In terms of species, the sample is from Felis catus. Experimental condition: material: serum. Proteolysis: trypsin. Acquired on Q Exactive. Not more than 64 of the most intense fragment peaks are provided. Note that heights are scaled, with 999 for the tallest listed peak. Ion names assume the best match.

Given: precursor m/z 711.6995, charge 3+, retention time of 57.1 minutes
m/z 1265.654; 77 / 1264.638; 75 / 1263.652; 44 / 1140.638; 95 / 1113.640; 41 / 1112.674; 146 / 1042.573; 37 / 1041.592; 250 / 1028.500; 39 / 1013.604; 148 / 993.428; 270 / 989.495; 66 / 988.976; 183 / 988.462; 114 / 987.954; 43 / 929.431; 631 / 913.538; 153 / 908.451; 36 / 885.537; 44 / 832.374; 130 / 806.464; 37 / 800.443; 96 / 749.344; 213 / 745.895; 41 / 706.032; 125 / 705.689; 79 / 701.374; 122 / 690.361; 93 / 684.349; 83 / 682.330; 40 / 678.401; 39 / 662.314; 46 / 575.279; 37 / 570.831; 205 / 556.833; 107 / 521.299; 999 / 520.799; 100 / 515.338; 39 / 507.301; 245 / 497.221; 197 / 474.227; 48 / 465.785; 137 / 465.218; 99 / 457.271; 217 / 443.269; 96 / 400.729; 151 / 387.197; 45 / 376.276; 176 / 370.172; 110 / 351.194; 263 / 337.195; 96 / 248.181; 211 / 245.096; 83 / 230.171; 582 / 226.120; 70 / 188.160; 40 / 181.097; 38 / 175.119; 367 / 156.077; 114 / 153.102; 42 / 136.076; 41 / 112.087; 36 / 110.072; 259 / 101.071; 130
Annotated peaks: 175.119 is y1 +R; 387.197 is y3 +PD; 474.227 is y4 +S; 575.279 is y5 +T; 662.314 is y6 +S; 749.344 is y7 +S; 993.428 is y9 +PM[Oxidation]; 497.221 is y9²⁺; 701.374 is b4; 351.194 is b4²⁺; 800.443 is b5 +V; 400.729 is b5²⁺; 913.538 is b6 +L; 457.271 is b6²⁺; 1041.592 is b7 +Q; 521.299 is b7²⁺; 1140.638 is b8 +V; 570.831 is b8²⁺; 370.172 is y3-NH3; 929.431 is y9-CH4SO; 465.218 is y9-CH4SO²⁺; 1028.500 is y10-CH4SO; 684.349 is b4-NH3; 885.537 is a6; 705.689 is parent-H2O³⁺; 706.032 is parent-NH3³⁺; 245.096 is internal-PM[Oxidation]; 101.071 is imm Q; 112.087 is imm R-NH3; 230.171 is tag ion
Sequence: [TMT6plex]-RGEEVLQVPM[Oxidation]SSTSPDR, 0.99
PTMs: a TMT 6/10/11-plex tag on the N-terminus and oxidation on M10 | Formula: C85[13C]4H150N25[15N]O32S | Calculated mass: 2132.0735 Da | Error: +1.5 ppm | Cleavages seen: 11 of 16 | Protein: Ig-like domain-containing protein (A1BG, A0ABI8APP3) | Species: Felis catus